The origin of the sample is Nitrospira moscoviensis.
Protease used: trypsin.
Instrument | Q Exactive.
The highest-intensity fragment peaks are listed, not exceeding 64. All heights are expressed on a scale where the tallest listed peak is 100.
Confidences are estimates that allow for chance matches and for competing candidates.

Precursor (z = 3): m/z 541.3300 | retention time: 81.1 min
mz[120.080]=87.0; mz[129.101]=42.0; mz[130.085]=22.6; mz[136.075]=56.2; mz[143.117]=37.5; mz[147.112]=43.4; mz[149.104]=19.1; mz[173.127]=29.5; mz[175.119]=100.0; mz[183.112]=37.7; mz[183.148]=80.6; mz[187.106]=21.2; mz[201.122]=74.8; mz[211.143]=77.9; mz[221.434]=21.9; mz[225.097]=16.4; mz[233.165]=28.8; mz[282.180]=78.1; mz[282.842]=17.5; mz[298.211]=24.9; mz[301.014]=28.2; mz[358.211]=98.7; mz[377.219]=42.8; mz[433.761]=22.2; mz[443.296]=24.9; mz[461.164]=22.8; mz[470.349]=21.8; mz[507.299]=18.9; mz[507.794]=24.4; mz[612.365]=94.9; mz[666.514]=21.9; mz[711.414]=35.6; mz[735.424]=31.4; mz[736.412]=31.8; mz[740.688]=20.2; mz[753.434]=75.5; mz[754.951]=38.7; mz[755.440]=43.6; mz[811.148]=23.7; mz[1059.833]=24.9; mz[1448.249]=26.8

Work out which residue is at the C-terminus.
R (arginine).

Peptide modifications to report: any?
No, none to report.

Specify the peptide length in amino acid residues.
Its length is 14 residues.

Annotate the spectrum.
ion	m/z
y1 +R	175.119
y6	753.434
y6^2+	377.219
y7^2+ +I	433.761
y8^2+ +F	507.299
y10^2+ +PL	612.365
y13^2+ +SVV	754.951
b2 +IS	201.122
y6-H2O	735.424
y6-NH3	736.412
b2-H2O	183.112
b3-H2O	282.180
a2	173.127
int(PL-CO)	183.148
int(SV)	187.106
int(PL)	211.143
int(PLF)	358.211
imm. F	120.080

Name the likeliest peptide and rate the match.
ISVVPLFIPPLRDR
Probability: 0.99

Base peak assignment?
m/z 175.119 is due to y1, that is, the last residue (R), charge 1+.

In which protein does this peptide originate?
Putative DNA-binding response regulator in two-component system (yfhA, A0A0K2GCF9), residues 305 to 318.

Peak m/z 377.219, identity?
m/z 377.219 is due to y6^2+, that is, the last 6 residues (PPLRDR), charge 2+.

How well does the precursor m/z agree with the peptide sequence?
Since the calculated m/z is 541.3311, the error works out to -2.1 ppm.